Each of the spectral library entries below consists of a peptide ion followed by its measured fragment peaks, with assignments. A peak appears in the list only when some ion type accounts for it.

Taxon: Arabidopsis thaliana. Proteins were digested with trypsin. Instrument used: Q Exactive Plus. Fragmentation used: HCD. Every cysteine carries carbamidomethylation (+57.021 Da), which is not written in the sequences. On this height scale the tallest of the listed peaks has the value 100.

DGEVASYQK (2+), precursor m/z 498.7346
101.071 25 immonium Q
102.055 100 immonium E
129.102 95 y1-H2O
130.086 27 y1-NH3
136.076 75 immonium Y
143.118 11 int VA-CO
145.061 46 a2
147.113 31 y1
155.045 12 b2-H2O
159.076 15 int AS
171.112 13 int VA
173.055 85 b2
187.071 28 int GE
201.123 10 int EV-CO
223.107 21 int SY-CO
229.117 9 int EV
251.102 16 int SY
257.161 36 y2-H2O
258.144 60 y2-NH3
274.103 18 a3
275.171 30 y2
284.087 16 b3-H2O
286.138 9 int GEV
292.128 29 int YQ
302.098 73 b3
379.161 8 int SYQ
438.234 29 y3
508.237 10 y4-NH3
525.267 42 y4
578.287 10 y5-H2O
579.275 8 y5-NH3
596.303 75 y5
695.370 43 y6
Match confidence: secure, 99%

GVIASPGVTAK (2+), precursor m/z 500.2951
129.102 100 a2
130.086 21 y1-NH3
147.113 34 y1
157.097 28 b2
201.123 20 y2-NH3
218.150 9 y2
254.150 17 int PGV
270.181 22 b3
301.187 6 y3-H2O
319.197 35 y3
355.199 10 int PGVT
426.233 9 int PGVTA
475.288 9 y5
572.340 59 y6
659.371 39 y7
730.409 25 y8
Match confidence: secure, 99%

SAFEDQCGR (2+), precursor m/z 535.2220
101.071 2 immonium Q
102.055 2 immonium E
112.087 2 immonium R-NH3
120.081 100 immonium F
131.081 32 a2
158.092 3 y1-NH3
159.076 13 b2
175.119 6 y1
191.118 5 int AF-CO
215.115 1 y2-NH3
219.113 1 int AF
232.140 6 y2
244.093 2 int DQ
249.123 15 int FE-CO
277.118 9 int FE
288.134 1 b3-H2O
306.145 3 b3
375.144 4 y3-NH3
392.175 7 y3
404.122 1 int DQC
502.217 3 y4-H2O
503.203 6 y4-NH3
520.229 26 y4
618.230 3 y5-NH3
635.256 36 y5
746.287 8 y6-H2O
764.298 30 y6
911.366 16 y7
Match confidence: secure, 99%

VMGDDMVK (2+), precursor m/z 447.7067
104.053 40 immonium M
129.102 39 y1-H2O
130.086 23 y1-NH3
147.113 39 y1
203.121 100 a2
228.171 5 y2-H2O
231.116 12 b2
246.181 34 y2
288.082 85 int GDD
304.095 5 int MGD
346.142 5 int DMV
377.222 17 y3
419.123 42 int MGDD
490.196 7 a5
492.248 18 y4
518.191 11 b5
664.297 49 y6
795.337 24 y7
Match confidence: secure, 99%

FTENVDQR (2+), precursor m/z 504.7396
101.072 6 immonium Q
102.055 12 immonium E
120.081 100 immonium F
158.092 8 y1-NH3
175.119 29 y1
221.129 20 a2
231.115 13 b2-H2O
249.124 7 b2
286.151 11 y2-NH3
303.178 69 y2
418.204 7 y3
517.272 6 y4
631.316 17 y5
742.342 4 y6-H2O
760.358 20 y6
861.408 13 y7
Match confidence: secure, 99%

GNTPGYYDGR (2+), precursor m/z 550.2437
112.087 16 immonium R-NH3
136.076 26 immonium Y
155.045 22 b2-NH3
158.092 29 y1-NH3
172.072 62 b2
175.119 61 y1
232.141 100 y2
273.119 9 b3
318.143 13 int PGY
329.157 9 y3-H2O
347.167 10 y3
414.190 29 y7++
510.228 24 y4
673.292 24 y5
730.316 67 y6
809.362 9 y7-H2O
827.368 75 y7
Match confidence: secure, 99%